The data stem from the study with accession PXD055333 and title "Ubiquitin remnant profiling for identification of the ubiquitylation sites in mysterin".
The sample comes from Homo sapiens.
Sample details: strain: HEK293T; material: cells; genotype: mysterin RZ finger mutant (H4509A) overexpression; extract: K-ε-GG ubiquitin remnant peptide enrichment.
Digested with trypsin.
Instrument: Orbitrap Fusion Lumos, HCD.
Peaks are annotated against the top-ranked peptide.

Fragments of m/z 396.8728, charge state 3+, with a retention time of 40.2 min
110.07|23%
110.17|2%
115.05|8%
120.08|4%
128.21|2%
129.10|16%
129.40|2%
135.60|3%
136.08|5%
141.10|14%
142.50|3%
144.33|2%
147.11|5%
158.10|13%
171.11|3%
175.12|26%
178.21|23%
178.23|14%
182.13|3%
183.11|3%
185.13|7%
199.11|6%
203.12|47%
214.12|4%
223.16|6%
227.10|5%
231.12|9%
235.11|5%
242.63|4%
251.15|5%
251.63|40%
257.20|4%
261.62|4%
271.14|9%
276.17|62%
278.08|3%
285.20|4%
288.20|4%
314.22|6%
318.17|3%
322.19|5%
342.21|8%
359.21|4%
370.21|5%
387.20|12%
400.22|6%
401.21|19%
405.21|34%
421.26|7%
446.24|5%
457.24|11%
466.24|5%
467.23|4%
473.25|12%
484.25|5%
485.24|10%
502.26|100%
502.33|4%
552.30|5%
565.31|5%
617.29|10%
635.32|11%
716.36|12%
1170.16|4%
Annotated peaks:
175.12	y_1 +R
276.17	y_2 +T
405.21	y_3 +E
502.26	y_4 +P
251.63	y_4++
617.29	y_5 +D
716.36	y_6 +V
231.12	b_2 +MV
473.25	b_3 +K[GG]
387.20	y_3-H2O
484.25	y_4-H2O
485.24	y_4-NH3
242.63	y_4-H2O++
203.12	a_2
199.11	int PE-CO
227.10	int PE
314.22	int VK[GG]-CO
342.21	int VK[GG]
457.24	int K[GG]VD
Sequence: MVK[GG]VDPETR
Confidence in the match: 0.99
Calculated monoisotopic mass: 1187.5969 Da | Matched intensity: 59% | Cleavages seen: 7 of 8 | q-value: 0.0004 | Source protein: tRNA (34-2'-O)-methyltransferase regulator WDR6 (WDR6, Q9NNW5) | Neutral mass: 1187.597 Da